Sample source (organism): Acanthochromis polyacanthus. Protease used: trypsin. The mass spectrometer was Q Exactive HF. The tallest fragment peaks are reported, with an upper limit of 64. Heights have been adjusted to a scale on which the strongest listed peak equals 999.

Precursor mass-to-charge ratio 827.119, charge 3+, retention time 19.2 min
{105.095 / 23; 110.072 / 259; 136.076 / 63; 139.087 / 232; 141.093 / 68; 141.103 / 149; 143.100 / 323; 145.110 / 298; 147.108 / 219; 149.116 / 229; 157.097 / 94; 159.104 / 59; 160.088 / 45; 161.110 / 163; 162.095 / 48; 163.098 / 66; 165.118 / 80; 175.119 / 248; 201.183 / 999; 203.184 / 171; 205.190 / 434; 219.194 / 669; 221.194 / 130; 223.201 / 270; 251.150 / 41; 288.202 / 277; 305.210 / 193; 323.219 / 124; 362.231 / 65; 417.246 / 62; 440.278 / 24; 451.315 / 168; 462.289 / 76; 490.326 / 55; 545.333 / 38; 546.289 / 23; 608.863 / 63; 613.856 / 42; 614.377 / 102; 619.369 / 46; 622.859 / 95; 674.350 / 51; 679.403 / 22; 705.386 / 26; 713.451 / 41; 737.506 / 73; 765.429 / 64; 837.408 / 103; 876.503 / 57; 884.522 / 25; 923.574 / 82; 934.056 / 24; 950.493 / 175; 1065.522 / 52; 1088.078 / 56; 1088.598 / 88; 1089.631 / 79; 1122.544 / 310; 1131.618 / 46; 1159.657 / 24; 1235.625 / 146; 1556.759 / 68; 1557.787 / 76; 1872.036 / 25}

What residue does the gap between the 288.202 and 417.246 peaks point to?
The match is glutamate (E): gap 129.044, residue mass 129.043.

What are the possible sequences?
1. [iTRAQ8plex]-GK[iTRAQ8plex]EPSHLGDIYQEELR [99%]

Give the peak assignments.
| m/z | ion |
|---|---|
| 175.119 | y1 |
| 288.202 | y2 |
| 417.246 | y3 |
| 546.289 | y4 |
| 674.350 | y5 |
| 837.408 | y6 |
| 950.493 | y7 |
| 1065.522 | y8 |
| 1122.544 | y9 |
| 1235.625 | y10 |
| 1556.759 | y13 |
| 362.231 | b1 |
| 923.574 | b3 |
| 462.289 | b3++ |
| 622.859 | b6++ |
| 679.403 | b7++ |
| 765.429 | b9++ |
| 1089.631 | b5-H2O |
| 545.333 | b5-H2O++ |
| 613.856 | b6-H2O++ |
| 1088.078 | b14-NH3++ |
| 110.072 | H immonium |
| 136.076 | Y immonium |
| 305.210 | tag ion |

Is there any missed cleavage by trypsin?
1; cleavage was missed after K2.